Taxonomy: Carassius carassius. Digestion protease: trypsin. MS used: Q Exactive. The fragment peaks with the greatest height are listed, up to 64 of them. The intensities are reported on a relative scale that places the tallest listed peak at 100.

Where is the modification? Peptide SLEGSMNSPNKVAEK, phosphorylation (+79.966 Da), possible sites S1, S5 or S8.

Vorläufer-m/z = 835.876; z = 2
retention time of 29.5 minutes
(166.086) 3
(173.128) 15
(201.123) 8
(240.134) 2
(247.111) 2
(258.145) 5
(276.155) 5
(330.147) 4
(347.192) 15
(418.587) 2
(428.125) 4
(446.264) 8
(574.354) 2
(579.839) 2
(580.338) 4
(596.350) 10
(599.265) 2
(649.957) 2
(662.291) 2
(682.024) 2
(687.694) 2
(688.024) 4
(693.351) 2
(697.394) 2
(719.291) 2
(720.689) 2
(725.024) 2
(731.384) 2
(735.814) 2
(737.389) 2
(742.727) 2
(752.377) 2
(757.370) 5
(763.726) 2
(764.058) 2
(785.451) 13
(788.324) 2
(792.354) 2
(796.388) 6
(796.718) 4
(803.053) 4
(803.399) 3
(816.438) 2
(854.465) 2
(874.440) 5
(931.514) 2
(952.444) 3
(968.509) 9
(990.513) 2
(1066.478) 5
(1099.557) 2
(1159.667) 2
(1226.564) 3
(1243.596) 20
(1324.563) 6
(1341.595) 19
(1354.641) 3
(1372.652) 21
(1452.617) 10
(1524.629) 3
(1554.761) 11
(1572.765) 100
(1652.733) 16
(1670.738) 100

Checked against y10++ at 599.265, y8 at 952.444 and y9 at 1066.478: S8 fits, no fit for S5. b2 at 201.123, y9 at 1066.478 and y12 at 1341.595 will fit S8 but will not fit S1. S8 carries the modification: SLEGSMNS(+79.97)PNKVAEK.

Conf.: 99%
Matched peaks: 1670.738 prec | 1372.652 y13-H3PO4 | 1243.596 y12-H3PO4 | 1341.595 y12 | 347.192 y3 | 173.128 a2 | 785.451 y7 | 1452.617 y13-H2O | 968.509 y9-H3PO4 | 446.264 y4 | 201.123 b2 | 1324.563 b12 | 258.145 y2-H2O | 1066.478 y9 | 276.155 y2 | 1226.564 b12-H3PO4 | 1524.629 b14 | 952.444 y8 | 1099.557 y10-H3PO4 | 662.291 y12-H2O++ | 735.814 y13++ | 574.354 y5 | 599.265 y10++ | 788.324 b8-H3PO4 | 719.291 b7 | 792.354 y14++ | 854.465 y8-H3PO4